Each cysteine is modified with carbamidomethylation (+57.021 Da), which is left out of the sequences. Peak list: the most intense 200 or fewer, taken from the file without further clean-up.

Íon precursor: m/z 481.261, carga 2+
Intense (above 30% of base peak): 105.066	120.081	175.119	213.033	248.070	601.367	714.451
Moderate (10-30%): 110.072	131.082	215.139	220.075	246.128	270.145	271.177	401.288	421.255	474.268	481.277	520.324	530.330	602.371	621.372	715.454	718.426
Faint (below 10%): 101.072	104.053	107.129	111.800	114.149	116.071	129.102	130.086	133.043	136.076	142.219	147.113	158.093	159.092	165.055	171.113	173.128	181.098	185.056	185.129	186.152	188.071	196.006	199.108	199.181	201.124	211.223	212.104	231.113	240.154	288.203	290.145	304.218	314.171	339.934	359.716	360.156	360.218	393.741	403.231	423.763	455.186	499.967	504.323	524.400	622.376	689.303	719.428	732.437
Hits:
* SCLAELLR, high
Modified residues: only the fixed ones; Elemental formula: C40H72N12O13S; Calculated monoisotopic mass: 960.5063 Da; Bonds covered: 6 of 7; Protein match: Actin filament-associated protein 1-like 2 (AFAP1L2, Q8N4X5); Taxon: Homo sapiens
Ions assigned: 133.043 -> C(cam) immonium, 158.093 -> y1-NH3, 175.119 -> y1, 185.129 -> int. LA, 220.075 -> a2, 248.070 -> b2, 271.177 -> y2-NH3, 288.203 -> y2, 314.171 -> int. LAE, 401.288 -> y3, 530.330 -> y4, 601.367 -> y5, 602.371 -> y5 iso1, 714.451 -> y6, 715.454 -> y6 iso1

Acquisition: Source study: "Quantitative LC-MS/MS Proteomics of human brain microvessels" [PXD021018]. The analysed material came from Homo sapiens. Recorded for this sample: material: brain microvessels; extract: tryptic peptides (FASP). Protease: trypsin. Spectra from Q Exactive HF, fragmentation method HCD.